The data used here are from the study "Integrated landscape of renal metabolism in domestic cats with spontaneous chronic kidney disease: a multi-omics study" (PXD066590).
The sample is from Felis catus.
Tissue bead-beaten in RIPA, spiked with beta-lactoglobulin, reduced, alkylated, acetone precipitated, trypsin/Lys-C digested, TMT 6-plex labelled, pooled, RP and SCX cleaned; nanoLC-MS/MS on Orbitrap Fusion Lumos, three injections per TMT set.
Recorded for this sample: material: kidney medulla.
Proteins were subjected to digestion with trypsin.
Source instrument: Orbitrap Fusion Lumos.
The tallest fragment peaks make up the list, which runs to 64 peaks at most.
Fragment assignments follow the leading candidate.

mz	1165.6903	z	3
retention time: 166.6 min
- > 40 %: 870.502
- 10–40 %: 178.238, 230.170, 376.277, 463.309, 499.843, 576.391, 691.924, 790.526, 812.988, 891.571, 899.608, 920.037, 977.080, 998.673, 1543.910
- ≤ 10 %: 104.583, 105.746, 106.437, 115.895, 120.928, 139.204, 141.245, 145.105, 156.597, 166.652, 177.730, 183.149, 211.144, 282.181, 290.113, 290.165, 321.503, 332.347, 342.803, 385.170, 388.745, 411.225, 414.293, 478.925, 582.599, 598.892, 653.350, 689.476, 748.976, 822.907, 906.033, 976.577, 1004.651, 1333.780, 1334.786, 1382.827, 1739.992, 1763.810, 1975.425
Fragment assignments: 376.277 -> y1 +K(tmt), 463.309 -> y2 +S, 576.391 -> y3 +L, 689.476 -> y4 +I, 790.526 -> y5 +T, 891.571 -> y6 +T, 1004.651 -> y7 +I, 1333.780 -> y10 +AEE, 1543.910 -> y12 +PL, 414.293 -> b2 +(tmt)-LA, 899.608 -> b4 +QK(tmt), 998.673 -> b5 +V, 499.843 -> b5 2+, 598.892 -> b7 2+ +PT, 1382.827 -> b9 +AD, 691.924 -> b9 2+, 812.988 -> b11 2+ +LE, 1739.992 -> b12 +D, 870.502 -> b12 2+, 920.037 -> b13 2+ +V, 976.577 -> b14 2+ +L, 183.149 -> internal LP-CO, 211.144 -> internal LP, 282.181 -> internal PLA, 385.170 -> internal PTAD, 411.225 -> internal PLAE, 653.350 -> internal PLAEEI, 230.170 -> cleaved tag, 977.080 -> b14 2+ M+1, 1334.786 -> y10 M+1
Putative peptide: (tmt)-LAQK(tmt)VPTADLEDVLPLAEEITTILSK(tmt)
Certainty: almost certain
Mods: a TMT 6/10/11-plex tag on the N-terminus, a TMT 6/10/11-plex tag on K4 and a TMT 6/10/11-plex tag on K26
Calculated monoisotopic mass: 3494.0467 Da
Error: +0.7 ppm
Matched intensity: 77%
Source protein: Vitamin D-binding protein (GC, A0ABI7XRM3)
Residues: 239-264
Taxon: Felis catus
Order not shown by the fragments: L1-A2, Q3-K4, P6-T7, A8-D9, L10-E11, P15-L16, A17-E19